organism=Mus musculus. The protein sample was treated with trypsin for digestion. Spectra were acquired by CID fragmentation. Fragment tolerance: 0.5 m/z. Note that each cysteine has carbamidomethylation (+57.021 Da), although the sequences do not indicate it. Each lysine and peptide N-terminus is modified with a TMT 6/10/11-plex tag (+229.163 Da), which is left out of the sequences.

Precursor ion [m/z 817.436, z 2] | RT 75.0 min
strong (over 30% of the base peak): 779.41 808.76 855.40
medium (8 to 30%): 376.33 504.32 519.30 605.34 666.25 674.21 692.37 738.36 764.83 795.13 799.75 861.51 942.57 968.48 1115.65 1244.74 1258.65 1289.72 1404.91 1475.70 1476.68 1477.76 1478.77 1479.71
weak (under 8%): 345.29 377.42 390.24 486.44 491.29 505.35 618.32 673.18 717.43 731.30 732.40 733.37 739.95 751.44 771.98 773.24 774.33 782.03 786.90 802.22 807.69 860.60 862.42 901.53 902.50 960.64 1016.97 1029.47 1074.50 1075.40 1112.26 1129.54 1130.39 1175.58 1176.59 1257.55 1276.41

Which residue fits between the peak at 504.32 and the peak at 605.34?
The residue mass of threonine (T) is 101.05, which matches the gap of 101.02.

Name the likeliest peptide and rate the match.
- CEFIYSTQK (very high)

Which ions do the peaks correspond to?
* 376.33 = y1 +K
* 504.32 = y2 +Q
* 605.34 = y3 +T
* 692.37 = y4 +S
* 855.40 = y5 +Y
* 968.48 = y6 +I
* 1115.65 = y7 +F
* 1244.74 = y8 +E
* 390.24 = b1 +C
* 519.30 = b2 +E
* 666.25 = b3 +F
* 779.41 = b4 +I
* 942.57 = b5 +Y
* 1029.47 = b6 +S
* 1130.39 = b7 +T
* 1258.65 = b8 +Q
* 486.44 = y2-H2O
* 491.29 = a2
* 751.44 = a4
* 808.76 = p-H2O^2
* 377.42 = y1+i

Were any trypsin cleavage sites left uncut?
Missed sites: 0.

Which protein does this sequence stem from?
Tomoregulin-1 (Tmeff1, Q6PFE7), residues 280 to 288.